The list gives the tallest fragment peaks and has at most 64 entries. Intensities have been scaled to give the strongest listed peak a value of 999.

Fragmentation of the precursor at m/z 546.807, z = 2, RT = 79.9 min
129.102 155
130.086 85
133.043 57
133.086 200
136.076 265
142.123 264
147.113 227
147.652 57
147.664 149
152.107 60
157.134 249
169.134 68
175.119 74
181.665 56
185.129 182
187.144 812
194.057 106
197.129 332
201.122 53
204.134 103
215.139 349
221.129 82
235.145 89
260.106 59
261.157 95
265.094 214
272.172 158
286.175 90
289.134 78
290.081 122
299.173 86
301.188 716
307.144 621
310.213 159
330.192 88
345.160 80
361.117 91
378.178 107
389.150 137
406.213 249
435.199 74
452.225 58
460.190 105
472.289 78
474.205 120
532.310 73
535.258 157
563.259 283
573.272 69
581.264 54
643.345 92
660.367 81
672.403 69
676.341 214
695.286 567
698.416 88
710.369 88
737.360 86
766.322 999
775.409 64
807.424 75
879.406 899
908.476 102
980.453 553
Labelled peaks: 129.102 (y(1)-H2O), 130.086 (y(1)-NH3), 147.113 (y(1)), 157.134 (a(2)), 185.129 (b(2)), 261.157 (y(2)), 286.175 (b(3)), 532.310 (y(5)), 643.345 (y(6)-NH3), 660.367 (y(6)), 807.424 (y(7)), 908.476 (y(8))
Candidates, best first:
  LATFQTAVNK | 90%
Modifications: none; Formula: C49H81N13O15; Backbone bonds with an ion: 6 of 9; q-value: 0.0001; Organism: Mycobacterium tuberculosis; Neutral mass: 1091.599 Da; Order not shown by the fragments: L1-A2, T6-V8
Another precursor seems to contribute: ITLAC[Carbamidomethyl]EVC[Carbamidomethyl]K (2+, m/z 547.27): 215.139 (b(2)), 307.144 (y(2)), 406.213 (y(3)), 535.258 (y(4)), 695.286 (y(5)), 766.322 (y(6)), 879.406 (y(7)), 980.453 (y(8))

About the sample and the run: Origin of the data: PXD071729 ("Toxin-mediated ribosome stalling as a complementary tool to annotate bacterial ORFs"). Material from Mycobacterium tuberculosis H37Rv was analysed. Cleavage enzyme: trypsin. The instrument in this experiment was Orbitrap Eclipse.